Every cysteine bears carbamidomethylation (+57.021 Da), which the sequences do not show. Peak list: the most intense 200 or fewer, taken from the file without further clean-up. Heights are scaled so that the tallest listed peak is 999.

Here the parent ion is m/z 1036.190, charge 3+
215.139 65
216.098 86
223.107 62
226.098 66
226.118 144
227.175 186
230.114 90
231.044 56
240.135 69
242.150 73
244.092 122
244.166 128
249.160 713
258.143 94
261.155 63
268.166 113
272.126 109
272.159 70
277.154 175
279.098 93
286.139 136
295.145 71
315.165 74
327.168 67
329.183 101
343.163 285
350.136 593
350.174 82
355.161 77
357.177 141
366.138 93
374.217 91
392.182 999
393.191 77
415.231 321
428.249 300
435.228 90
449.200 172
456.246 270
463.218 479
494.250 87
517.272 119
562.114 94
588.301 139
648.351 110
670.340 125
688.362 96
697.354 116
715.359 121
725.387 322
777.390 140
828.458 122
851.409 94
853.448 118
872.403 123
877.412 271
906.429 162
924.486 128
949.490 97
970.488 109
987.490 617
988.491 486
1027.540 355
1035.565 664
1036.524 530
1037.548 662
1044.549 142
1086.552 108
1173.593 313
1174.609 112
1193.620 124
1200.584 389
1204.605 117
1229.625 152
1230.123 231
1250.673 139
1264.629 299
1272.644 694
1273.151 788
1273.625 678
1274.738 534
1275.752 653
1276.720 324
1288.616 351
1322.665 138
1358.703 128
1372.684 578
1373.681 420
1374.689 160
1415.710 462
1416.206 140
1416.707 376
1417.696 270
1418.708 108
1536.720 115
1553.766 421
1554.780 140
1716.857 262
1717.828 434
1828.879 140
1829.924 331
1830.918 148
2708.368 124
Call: IYDAVSGIDTQIIYHKDESENLLNQAR isolated at M+1 - 90%
PTMs: none
Chemical formula: C135H213N37O47
Calculated monoisotopic mass: 3104.5415 Da
Backbone bonds with an ion: 13 of 26
Source protein: Laminin subunit alpha-4 (LAMA4, Q16363)
Taxon: Homo sapiens
Neutral mass: 3105.548 Da (M+1 peak)
Order not fixed by the main ion series: I1-Y2, S6-D9, T10-I12, H15-K16, S19-E20, N21-N24, Q25-R27
Annotated peaks: 392.182 [b3] | 1273.151 [y22 2+ 13C] | 249.160 [a2] | 1272.644 [y22 2+] | 350.136 [int. YDA] | 1372.684 [b13-NH3] | 463.218 [b4] | 1553.766 [y13] | 1373.681 [b13-NH3 13C] | 1288.616 [y11] | 1829.924 [y15] | 1173.593 [y10] | 1716.857 [y14] | 277.154 [b2] | 1374.689 [b13-NH3 13C2] | 1830.918 [y15 13C] | 1044.549 [y9] | 357.177 [int. ENL] | 1554.780 [y13 13C] | 777.390 [y13 2+] | 286.139 [int. DAV] | 828.458 [y7] | 1536.720 [y13-NH3] | 1086.552 [y18 2+] | 258.143 [int. AVS] | 374.217 [y3] | 435.228 [a4] | 315.165 [int. AVSG] | 240.135 [int. AVS-H2O]

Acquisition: The sample under study is from Homo sapiens. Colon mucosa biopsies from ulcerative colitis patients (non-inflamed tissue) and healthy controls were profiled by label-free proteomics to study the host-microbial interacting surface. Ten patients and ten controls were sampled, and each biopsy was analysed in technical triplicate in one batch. Recorded for this sample: material: colon mucosa biopsy (sigmoid); clinical group: healthy control; method: nanoLC C18, Q Exactive Plus, positive DDA, label-free. The protease used was trypsin. Fragmented using HCD.